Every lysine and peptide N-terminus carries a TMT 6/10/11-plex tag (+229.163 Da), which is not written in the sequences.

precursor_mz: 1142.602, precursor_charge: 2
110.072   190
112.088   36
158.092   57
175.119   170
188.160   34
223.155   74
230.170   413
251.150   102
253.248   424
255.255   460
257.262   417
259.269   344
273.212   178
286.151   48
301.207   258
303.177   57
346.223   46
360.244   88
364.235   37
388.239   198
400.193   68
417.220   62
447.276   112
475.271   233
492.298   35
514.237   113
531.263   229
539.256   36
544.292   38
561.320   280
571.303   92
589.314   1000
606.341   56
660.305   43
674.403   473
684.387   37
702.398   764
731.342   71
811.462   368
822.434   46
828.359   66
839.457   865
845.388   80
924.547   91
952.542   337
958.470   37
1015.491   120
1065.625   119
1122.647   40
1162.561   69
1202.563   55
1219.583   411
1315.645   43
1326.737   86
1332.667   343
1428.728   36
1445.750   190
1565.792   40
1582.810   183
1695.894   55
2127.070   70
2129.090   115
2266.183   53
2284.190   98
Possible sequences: {"ASSNLHLLGFGINAENNQR": "99%"}
Modifications: only the fixed ones
Chemical formula: C95[13C]4H159N30[15N]O31
Matched intensity: 81%
Cleavages seen: 18 of 18
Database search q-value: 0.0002
Taxon: Pisum sativum
Fragment matches: 589.314: b4 | 839.457: b6 | 702.398: b5 | 674.403: a5 | 230.170: intact tag | 1219.583: y11 | 811.462: a6 | 1332.667: y12 | 952.542: b7 | 561.320: a4 | 301.207: b1 | 475.271: b3 | 531.263: y4 | 388.239: b2 | 110.072: H immonium | 1445.750: y13 | 1582.810: y14 | 273.212: a1 | 175.119: y1 | 1015.491: y9 | 1065.625: b8 | 514.237: y4-NH3 | 447.276: a3 | 251.150: LH internal | 2284.190: parent | 571.303: b4-H2O | 924.547: a7 | 360.244: a2 | 1326.737: b11 | 845.388: y7 | 223.155: LH-CO internal | 731.342: y6 | 1162.561: y10 | 400.193: y3-NH3 | 828.359: y7-NH3 | 417.220: y3 | 303.177: y2 | 158.092: y1-NH3 | 1202.563: y11-NH3 | 1695.894: y15 | 286.151: y2-NH3 | 822.434: b6-NH3 | 1315.645: y12-NH3 | 660.305: y5 | 1122.647: b9 | 1565.792: y14-NH3 | 958.470: y8 | 364.235: LHL internal | 684.387: b5-H2O | 112.088: R-NH3 immonium | 1428.728: y13-NH3

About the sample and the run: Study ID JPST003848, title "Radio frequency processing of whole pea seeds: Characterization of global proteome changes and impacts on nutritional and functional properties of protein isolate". The material is from Lathyrus oleraceus subsp. oleraceus. Recorded for this sample: material: seed protein isolate. The peptides result from digestion with trypsin. Acquisition was done on Q Exactive.